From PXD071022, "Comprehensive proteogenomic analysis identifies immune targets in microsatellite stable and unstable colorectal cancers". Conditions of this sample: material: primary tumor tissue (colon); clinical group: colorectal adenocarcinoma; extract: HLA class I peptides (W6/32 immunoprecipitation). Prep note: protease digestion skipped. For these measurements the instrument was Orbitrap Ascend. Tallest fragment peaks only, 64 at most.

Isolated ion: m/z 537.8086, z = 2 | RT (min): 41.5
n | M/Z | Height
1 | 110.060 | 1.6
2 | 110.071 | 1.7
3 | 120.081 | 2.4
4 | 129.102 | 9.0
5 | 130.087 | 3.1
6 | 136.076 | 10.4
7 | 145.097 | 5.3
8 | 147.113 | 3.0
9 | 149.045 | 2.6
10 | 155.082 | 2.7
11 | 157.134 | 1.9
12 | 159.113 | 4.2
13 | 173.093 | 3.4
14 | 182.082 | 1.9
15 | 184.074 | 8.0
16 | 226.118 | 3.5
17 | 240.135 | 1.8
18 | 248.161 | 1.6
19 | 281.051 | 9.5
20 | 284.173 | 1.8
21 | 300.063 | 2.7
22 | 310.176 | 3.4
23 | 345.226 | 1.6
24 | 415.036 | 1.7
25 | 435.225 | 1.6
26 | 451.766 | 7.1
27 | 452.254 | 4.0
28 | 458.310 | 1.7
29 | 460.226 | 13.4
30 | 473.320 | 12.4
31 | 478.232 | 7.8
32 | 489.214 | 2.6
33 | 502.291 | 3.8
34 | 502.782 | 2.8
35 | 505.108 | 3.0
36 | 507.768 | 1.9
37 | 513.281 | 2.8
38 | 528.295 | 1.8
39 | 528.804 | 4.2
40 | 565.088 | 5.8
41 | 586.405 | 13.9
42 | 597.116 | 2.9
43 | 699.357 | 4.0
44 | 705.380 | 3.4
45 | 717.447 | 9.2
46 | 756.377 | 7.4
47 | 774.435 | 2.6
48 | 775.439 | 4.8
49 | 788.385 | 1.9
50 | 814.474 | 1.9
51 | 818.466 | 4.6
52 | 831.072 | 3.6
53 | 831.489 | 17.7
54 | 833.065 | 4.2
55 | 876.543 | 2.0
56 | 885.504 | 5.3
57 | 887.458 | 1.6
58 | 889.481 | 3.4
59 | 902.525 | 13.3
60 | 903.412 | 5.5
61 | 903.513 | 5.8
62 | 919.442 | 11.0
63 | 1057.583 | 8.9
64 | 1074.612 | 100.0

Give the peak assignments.
1074.612 precursor; 831.489 y7; 586.405 y5; 902.525 y8; 473.320 y4; 717.447 y6; 129.102 y1-H2O; 451.766 y8++; 145.097 a2; 885.504 y8-NH3; 528.804 precursor-H2O++; 502.291 y9++; 226.118 b3-H2O; 173.093 b2; 130.087 y1-NH3; 147.113 y1; 155.082 b2-H2O; 489.214 b5

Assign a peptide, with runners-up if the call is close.
- ATANMLGIRK	high

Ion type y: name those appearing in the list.
y1, y4, y5, y6, y7, y8 and y9.

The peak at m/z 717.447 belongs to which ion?
m/z 717.447 is labelled y6, which refers to the last 6 residues (MLGIRK), charge 1+.